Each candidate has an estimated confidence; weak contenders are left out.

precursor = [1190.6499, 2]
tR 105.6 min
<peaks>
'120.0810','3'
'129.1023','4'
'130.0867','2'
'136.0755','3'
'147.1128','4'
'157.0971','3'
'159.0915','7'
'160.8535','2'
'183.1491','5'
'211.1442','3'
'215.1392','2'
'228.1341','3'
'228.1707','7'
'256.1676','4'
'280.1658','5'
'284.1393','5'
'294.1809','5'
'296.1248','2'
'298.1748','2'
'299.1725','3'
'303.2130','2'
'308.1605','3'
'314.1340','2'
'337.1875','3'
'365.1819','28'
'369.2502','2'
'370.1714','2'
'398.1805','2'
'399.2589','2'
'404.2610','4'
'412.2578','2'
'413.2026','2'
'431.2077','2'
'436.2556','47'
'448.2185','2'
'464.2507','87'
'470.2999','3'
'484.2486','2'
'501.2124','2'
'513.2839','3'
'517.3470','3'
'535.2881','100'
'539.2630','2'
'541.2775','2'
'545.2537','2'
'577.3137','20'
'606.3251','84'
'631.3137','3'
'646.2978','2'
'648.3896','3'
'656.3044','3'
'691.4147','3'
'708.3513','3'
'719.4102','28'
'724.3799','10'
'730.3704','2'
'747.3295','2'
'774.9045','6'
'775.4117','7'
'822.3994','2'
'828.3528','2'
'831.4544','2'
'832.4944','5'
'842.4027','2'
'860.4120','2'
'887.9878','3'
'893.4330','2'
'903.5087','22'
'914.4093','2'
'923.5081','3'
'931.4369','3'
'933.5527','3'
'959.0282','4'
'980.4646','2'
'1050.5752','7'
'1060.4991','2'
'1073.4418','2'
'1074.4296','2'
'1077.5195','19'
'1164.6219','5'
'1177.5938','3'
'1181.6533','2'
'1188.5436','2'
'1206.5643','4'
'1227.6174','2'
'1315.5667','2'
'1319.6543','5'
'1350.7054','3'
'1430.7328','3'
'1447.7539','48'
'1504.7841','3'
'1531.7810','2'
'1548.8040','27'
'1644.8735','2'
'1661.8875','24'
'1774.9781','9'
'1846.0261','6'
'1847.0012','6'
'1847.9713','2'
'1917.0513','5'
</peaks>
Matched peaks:
| m/z | ion |
|---|---|
| 120.08 | F immonium |
| 129.10 | y1-H2O |
| 130.09 | y1-NH3 |
| 147.11 | y1 |
| 157.10 | internal VG |
| 159.09 | W immonium |
| 215.14 | internal IT |
| 228.13 | internal GVA |
| 256.17 | internal VGV |
| 280.17 | a3 |
| 284.14 | internal PW |
| 299.17 | internal GVAA |
| 303.21 | y2 |
| 308.16 | b3 |
| 337.19 | a4 |
| 365.18 | b4 |
| 369.25 | internal AAII |
| 398.18 | internal PWN |
| 399.26 | internal AIIT |
| 404.26 | y3 |
| 436.26 | a5 |
| 464.25 | b5 |
| 517.35 | y4 |
| 535.29 | b6 |
| 545.25 | internal PWNF |
| 606.33 | b7 |
| 648.39 | y5 |
| 691.41 | a8 |
| 719.41 | b8 |
| 724.38 | y12 2+ |
| 774.90 | y13 2+ |
| 775.41 | y13 2+ iso1 |
| 831.45 | y14 2+ |
| 832.49 | b9 |
| 887.99 | y15 2+ |
| 903.51 | y8 |
| 923.51 | y16 2+ |
| 933.55 | b10 |
| 959.03 | y17 2+ |
| 1050.58 | y9 |
| 1164.62 | y10 |
| 1181.65 | p-H2O 2+ |
| 1350.71 | y11 |
| 1430.73 | y12-NH3 |
| 1447.75 | y12 |
| 1531.78 | y13-NH3 |
| 1548.80 | y13 |
| 1661.89 | b16 |
| 1774.98 | y15 |
| 1846.03 | y16 |
| 1917.05 | y17 |
Peptide call: (pyro)-QPVGVAAIITPWNFPSAMITRK (prob. 0.99)
PTMs: cyclisation to pyroglutamate on the N-terminus | Molecular formula: C111H174N28O28S | Monoisotopic mass: 2379.2773 Da | Intensity explained: 81% | Cleavages seen: 18 of 21 | Species: Mus musculus | Measured neutral mass: 2379.285 Da | Residues whose order the peaks leave open: Q1-V3, P15-S16

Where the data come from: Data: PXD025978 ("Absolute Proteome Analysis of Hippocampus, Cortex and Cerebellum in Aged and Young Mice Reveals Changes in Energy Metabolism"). Material from Mus musculus was analysed. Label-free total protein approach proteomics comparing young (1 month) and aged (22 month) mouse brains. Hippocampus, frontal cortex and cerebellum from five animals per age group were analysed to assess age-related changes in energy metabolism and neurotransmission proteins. Brain regions lysed in SDS; MED FASP digestion with LysC then trypsin without cysteine alkylation; LC-MS/MS on Q Exactive HF; MaxQuant analysis with total protein approach quantification. Conditions of this sample: strain: C57BL/10J; extract: SDS lysate, MED FASP LysC and trypsin digest. The protease here was trypsin. Instrument used: Q Exactive HF. Fragmentation used: HCD.